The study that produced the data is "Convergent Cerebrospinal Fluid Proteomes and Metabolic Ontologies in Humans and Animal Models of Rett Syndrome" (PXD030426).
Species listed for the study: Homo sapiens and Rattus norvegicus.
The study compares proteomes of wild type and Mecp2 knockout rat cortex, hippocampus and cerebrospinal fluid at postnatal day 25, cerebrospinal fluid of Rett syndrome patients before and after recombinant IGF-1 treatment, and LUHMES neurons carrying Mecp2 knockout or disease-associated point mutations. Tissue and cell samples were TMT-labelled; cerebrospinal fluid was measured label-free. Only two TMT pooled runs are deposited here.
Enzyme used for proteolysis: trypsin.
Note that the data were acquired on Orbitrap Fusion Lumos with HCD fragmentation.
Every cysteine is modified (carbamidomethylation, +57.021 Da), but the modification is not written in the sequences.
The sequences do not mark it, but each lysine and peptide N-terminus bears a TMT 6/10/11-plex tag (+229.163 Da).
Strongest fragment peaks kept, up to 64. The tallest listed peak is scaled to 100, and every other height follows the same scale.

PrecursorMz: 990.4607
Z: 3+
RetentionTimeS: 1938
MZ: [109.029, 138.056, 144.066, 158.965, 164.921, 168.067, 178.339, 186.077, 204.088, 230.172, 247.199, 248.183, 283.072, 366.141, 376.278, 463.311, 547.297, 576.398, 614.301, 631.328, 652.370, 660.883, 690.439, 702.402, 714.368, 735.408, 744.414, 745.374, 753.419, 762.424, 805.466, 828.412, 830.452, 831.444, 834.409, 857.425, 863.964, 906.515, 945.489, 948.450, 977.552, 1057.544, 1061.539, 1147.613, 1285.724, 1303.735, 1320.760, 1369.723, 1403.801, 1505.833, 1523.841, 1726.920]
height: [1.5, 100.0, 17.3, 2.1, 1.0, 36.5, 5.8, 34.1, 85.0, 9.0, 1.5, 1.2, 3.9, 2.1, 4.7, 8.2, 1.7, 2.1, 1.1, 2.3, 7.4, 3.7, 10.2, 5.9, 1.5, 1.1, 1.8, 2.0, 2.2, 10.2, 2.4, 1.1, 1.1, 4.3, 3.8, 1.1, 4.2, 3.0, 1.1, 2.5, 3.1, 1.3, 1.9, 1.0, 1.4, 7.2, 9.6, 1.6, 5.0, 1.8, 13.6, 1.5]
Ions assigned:
138.056: HexNAc fragment
144.066: HexNAc fragment
168.067: HexNAc-2H2O
186.077: HexNAc-H2O
204.088: HexNAc
230.172: cleaved tag
366.141: HexHexNAc
376.278: y1
463.311: y2
576.398: y3
614.301: b4-NH3
631.328: b4
660.883: Y0^2
690.439: y4
745.374: b5
762.424: Y1^2
805.466: y5
863.964: Y2^2
906.515: y6
945.489: b7
977.552: y7
1320.760: Y0
1523.841: Y1
1726.920: Y2
Ranking:
1. NATDNISK with an N-glycan of about 1648 Da, composition not settled, taking the precursor as the M+1 isotope peak	90%
Neutral mass: 2968.360 Da